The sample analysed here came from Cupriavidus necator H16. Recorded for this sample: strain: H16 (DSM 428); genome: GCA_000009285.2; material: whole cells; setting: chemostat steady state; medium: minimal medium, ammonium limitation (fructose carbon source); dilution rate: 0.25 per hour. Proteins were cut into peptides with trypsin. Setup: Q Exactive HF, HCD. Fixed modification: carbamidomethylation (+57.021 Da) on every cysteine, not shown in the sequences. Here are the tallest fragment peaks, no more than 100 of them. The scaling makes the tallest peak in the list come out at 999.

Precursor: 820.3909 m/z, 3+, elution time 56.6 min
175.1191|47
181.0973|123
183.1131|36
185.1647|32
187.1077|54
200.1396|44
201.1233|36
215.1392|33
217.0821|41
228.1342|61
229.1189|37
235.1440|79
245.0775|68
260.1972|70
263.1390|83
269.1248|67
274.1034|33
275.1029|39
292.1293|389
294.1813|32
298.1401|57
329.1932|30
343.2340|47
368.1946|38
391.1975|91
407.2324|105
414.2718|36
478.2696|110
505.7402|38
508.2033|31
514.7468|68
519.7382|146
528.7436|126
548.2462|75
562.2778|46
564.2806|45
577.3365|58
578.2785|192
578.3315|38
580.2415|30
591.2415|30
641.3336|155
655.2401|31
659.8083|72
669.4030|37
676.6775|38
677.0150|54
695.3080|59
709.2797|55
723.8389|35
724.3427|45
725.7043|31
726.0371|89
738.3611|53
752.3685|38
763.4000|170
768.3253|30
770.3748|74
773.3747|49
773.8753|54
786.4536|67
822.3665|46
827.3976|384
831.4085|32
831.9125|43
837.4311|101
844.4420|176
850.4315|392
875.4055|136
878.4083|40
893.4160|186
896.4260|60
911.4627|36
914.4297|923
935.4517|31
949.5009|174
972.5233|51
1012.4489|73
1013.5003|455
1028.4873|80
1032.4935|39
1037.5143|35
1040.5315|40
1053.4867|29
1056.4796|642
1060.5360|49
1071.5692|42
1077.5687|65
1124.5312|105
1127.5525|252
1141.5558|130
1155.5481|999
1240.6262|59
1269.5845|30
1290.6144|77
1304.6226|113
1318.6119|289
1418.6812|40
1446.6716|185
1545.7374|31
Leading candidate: DEFRFPTYVYQVSGEYAM[Oxidation]LK
Confidence in the match: 99%
Alternative assignments: n/a
Modified residues: oxidation on M18 | Calculated mass: 2458.1515 Da | Error: -0.3 ppm | Explained intensity: 78% | Cleavages seen: 14 of 19 | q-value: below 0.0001 | Protein: Delta-aminolevulinic acid dehydratase (hemB, Q0K650) | Protein's organism: Cupriavidus necator | Measured neutral mass: 2458.151 Da
Ion assignments: y2 = 260.1972, y3 = 407.2324, y4 = 478.2696, y5 = 641.3336, y6 = 770.3748, y7 = 827.3976, y8 = 914.4297, y9 = 1013.5003, y10 = 1141.5558, y11 = 1304.6226, b2 = 245.0775, b4 = 548.2462, b7 = 893.4160, b8 = 1056.4796, b8^2 = 528.7436, b9 = 1155.5481, b9^2 = 578.2785, b10 = 1318.6119, b10^2 = 659.8083, b11 = 1446.6716, b11^2 = 723.8389, b12 = 1545.7374, b12^2 = 773.3747, y3-CH4SO = 343.2340, y4-CH4SO = 414.2718, y5-CH4SO = 577.3365, y6-H2O = 752.3685, y7-CH4SO = 763.4000, y8-CH4SO = 850.4315, y8-H2O = 896.4260, y9-CH4SO = 949.5009, y10-NH3 = 1124.5312, y10-H2O^2 = 562.2778, y11-CH4SO = 1240.6262, b7-H2O = 875.4055, b8-H2O^2 = 519.7382, a2 = 217.0821, a8 = 1028.4873, a9 = 1127.5525, a10 = 1290.6144, a11 = 1418.6812, internal VS = 187.1077, internal QV-CO = 200.1396, internal QV = 228.1342, internal YV-CO = 235.1440, internal YV = 263.1390, internal SGE = 274.1034, internal YQ = 292.1293, internal VYQ = 391.1975, b11^2 13C = 724.3427, b12^2 13C = 773.8753
Likely interfering peptide: HVDILCVPGNVAGGNITGNPFLHMDGQAVFK [z=4] - y2 = 294.1813, b5 = 578.3315, b6 = 738.3611, b7 = 837.4311, y9 = 1032.4935